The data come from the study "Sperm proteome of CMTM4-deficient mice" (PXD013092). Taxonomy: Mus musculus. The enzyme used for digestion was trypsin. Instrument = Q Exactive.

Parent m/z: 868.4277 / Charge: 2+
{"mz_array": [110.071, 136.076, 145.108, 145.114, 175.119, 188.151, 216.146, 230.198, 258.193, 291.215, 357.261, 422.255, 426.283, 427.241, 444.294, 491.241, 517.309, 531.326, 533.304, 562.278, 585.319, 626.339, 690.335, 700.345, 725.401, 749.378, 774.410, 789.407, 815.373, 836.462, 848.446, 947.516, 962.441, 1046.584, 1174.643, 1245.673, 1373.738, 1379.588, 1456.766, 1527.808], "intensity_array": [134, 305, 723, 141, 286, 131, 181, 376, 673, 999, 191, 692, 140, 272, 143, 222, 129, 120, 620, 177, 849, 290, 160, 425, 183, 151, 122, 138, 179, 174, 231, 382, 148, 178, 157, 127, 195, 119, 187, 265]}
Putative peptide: (+144.10)-LVSSENFDDYMK(+144.10)
Posterior probability: 0.99
Alternatives: -
PTMs: an iTRAQ 4-plex tag on the N-terminus and an iTRAQ 4-plex tag on K12 | Chemical formula: C71[13C]6H118N16[15N]2O25S | Monoisotopic mass: 1734.8378 Da | Precursor error: +1.7 ppm | Cleavages seen: 10 of 11 | Protein match: Fatty acid-binding protein, adipocyte (Fabp4, P04117) | Protein positions: 11-22 | Species: Mus musculus | Stretches of unproven order: E5-N6
Matched peaks: y1 (291.215), y2 (422.255), y3 (585.319), y4 (700.345), y5 (815.373), y6 (962.441), y10 (1379.588), b1 (258.193), b2 (357.261), b3 (444.294), b4 (531.326), b6 (774.410), b3-H2O (426.283), a1 (230.198), immonium Y (136.076), cleaved tag (145.108)